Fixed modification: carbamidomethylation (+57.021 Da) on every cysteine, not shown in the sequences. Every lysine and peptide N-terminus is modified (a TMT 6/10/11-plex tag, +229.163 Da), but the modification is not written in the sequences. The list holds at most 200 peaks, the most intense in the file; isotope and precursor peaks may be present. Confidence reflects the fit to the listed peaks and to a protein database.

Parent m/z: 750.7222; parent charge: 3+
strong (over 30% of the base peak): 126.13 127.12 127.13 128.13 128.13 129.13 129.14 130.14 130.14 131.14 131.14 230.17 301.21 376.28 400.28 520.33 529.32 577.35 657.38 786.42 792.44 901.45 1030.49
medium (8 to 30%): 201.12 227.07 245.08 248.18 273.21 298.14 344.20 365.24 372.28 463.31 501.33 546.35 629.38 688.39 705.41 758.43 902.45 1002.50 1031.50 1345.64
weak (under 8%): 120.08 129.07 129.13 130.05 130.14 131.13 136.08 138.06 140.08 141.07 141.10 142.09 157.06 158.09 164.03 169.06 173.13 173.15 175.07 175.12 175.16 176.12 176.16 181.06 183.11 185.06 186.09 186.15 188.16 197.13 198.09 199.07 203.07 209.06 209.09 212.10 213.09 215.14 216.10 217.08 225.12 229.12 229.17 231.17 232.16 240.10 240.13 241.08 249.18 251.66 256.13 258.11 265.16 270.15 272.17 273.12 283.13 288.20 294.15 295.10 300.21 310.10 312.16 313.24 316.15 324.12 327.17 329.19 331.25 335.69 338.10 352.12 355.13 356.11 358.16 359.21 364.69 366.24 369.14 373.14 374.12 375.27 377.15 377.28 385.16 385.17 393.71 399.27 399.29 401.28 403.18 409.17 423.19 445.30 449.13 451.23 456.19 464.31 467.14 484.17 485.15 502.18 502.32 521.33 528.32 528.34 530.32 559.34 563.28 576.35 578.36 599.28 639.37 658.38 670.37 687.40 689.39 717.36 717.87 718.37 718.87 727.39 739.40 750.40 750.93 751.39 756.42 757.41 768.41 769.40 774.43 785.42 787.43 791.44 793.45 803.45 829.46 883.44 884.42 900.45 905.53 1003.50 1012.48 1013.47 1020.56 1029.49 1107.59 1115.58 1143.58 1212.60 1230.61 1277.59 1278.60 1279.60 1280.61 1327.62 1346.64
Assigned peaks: 901.45 [b(6)]; 1030.49 [b(7)]; 577.35 [y(4)]; 230.17 [cleaved tag]; 529.32 [b(3)]; 657.38 [b(4)]; 400.28 [b(2)]; 126.13 [reporter ion]; 792.44 [y(6)]; 130.14 [reporter ion]; 128.13 [reporter ion]; 127.12 [reporter ion]; 786.42 [b(5)]; 128.13 [reporter ion]; 130.14 [reporter ion]; 129.13 [reporter ion]; 129.14 [reporter ion]; 127.13 [reporter ion]; 131.14 [reporter ion]; 131.14 [reporter ion]; 376.28 [y(1)]; 301.21 [b(1)]; 520.33 [y(3)]; 463.31 [y(2)]; 1002.50 [a(7)]; 1345.64 [b(10)]; 245.08 [internal ED]; 705.41 [y(5)]; 688.39 [y(5)-NH3]; 201.12 [internal LS]; 1031.50 [b(7) 13C]; 902.45 [b(6) 13C]; 372.28 [a(2)]; 629.38 [a(4)]; 501.33 [a(3)]; 758.43 [a(5)]; 273.21 [a(1)]; 227.07 [internal ED-H2O]; 344.20 [y(5)-H2O^2+]; 298.14 [internal LSD-H2O]; 1143.58 [b(8)]; 356.11 [internal EDE-H2O]; 316.15 [internal LSD]; 240.10 [internal EQ-H2O]; 1346.64 [b(10) 13C]; 578.36 [y(4) 13C]; 639.37 [b(4)-H2O]; 185.06 [internal SD-H2O]; 658.38 [b(4) 13C]; 905.53 [y(7)]; 774.43 [y(6)-H2O]; 883.44 [b(6)-H2O]; 231.17 [cleaved tag 13C]; 183.11 [internal LS-H2O]; 1107.59 [y(9)]; 687.40 [y(5)-H2O]; 884.42 [b(6)-NH3]; 216.10 [internal SQ]; 530.32 [b(3) 13C]; 1012.48 [b(7)-H2O]; 793.45 [y(6) 13C]; 1327.62 [b(10)-H2O]; 217.08 [internal ED-CO]; 355.13 [internal QED-H2O]; 1003.50 [a(7) 13C]; 769.40 [b(5)-NH3]; 258.11 [internal EQ]; 1115.58 [a(8)]; 203.07 [internal SD]; 373.14 [internal QED]; 559.34 [y(4)-H2O]; 787.43 [b(5) 13C]; 502.32 [y(3)-H2O]; 1230.61 [b(9)]; 1013.47 [b(7)-NH3]; 401.28 [b(2) 13C]; 1020.56 [y(8)]; 1212.60 [b(9)-H2O]; 358.16 [internal DEL]; 445.30 [y(2)-H2O]; 251.66 [y(3)-H2O^2+]; 768.41 [b(5)-H2O]; 689.39 [y(5)-NH3 13C]; 173.13 [internal LS-CO]; 229.12 [internal VE]; 377.28 [y(1) 13C]; 521.33 [y(3) 13C]; 273.12 [internal SQG]; 502.18 [internal EQED]; 374.12 [internal EDE]; 158.09 [internal QG-CO]; 186.09 [internal QG]; 232.16 [y(2)^2+]; 198.09 [internal SQ-H2O]; 129.13 [reporter ion]; 403.18 [internal SDIS]; 175.07 [internal SD-CO]; 131.13 [reporter ion]; 130.14 [reporter ion]; 464.31 [y(2) 13C]
Candidate: AVEQEDELSDISQGGSK - high
Molecular formula: C88[13C]8H158N22[15N]2O37
Calculated mass: 2249.1429 Da
Precursor error: +0.8 ppm
Backbone bonds with an ion: 16 of 16
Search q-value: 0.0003
Protein match: C-Jun-amino-terminal kinase-interacting protein 4 (Spag9, A0A0G2K6E8)
Protein positions: 257-273
Measured neutral mass: 2249.145 Da
Order not fixed by the main ion series: none

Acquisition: The specimen is from Rattus norvegicus. The sample: material: whole brain. For digestion, trypsin was used. Fragmentation by HCD; spectra measured on Orbitrap Fusion.